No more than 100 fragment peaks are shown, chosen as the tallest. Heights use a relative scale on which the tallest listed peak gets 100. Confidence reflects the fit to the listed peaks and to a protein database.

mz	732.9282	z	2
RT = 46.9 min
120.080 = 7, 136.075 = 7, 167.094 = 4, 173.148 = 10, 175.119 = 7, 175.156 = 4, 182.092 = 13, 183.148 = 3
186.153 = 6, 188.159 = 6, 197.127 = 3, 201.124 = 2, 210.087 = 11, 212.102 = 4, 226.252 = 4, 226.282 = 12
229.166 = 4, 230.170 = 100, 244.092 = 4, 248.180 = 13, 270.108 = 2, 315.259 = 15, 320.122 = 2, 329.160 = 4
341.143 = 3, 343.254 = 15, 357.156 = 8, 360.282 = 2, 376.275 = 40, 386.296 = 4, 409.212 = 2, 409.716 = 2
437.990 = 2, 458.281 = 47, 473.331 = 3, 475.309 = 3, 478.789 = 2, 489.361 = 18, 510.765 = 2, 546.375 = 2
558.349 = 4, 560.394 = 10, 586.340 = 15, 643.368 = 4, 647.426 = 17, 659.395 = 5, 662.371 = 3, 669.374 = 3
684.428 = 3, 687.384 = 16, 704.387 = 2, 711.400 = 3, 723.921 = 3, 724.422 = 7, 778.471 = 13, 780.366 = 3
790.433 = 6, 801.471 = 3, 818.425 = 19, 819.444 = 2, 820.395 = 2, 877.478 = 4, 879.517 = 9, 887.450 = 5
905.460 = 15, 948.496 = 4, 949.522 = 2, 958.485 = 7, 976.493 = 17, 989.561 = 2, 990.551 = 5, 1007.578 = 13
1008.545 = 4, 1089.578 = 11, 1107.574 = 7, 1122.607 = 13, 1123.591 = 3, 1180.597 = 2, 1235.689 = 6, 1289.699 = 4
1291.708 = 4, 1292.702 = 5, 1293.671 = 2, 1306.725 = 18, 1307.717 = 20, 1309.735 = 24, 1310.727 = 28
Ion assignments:
tag ion 230.170
DQ internal 244.092
a1 315.259
b1 343.254
y1 376.275
b2 458.281
y2 489.361
a3 558.349
y3 560.394
b3 586.340
y4 647.426
a4 659.395
b4-H2O 669.374
b4 687.384
precursor-H2O(2+) 723.921
precursor-NH3(2+) 724.422
y5 778.471
a5 790.433
b5 818.425
y6 879.517
b6-H2O 887.450
b6 905.460
a7 948.496
b7-H2O 958.485
b7 976.493
y7-H2O 989.561
y7-NH3 990.551
y7 1007.578
b8 1089.578
y8 1122.607
Call: (+229.16)-LDQTMSALK(+229.16), probability 99%
Modified residues: a TMT 6/10/11-plex tag on the N-terminus and a TMT 6/10/11-plex tag on K9; Theoretical neutral mass: 1463.8423 Da; Explained intensity: 59%; Bonds covered: 8 of 8; Protein match: SLAIN motif-containing protein 2 (SLAIN2, Q9P270); Residues: 174-182; Residues whose order the peaks leave open: none

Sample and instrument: The sample material stems from Homo sapiens. The protease used was trypsin. MS/MS on Orbitrap Fusion, fragmentation by HCD.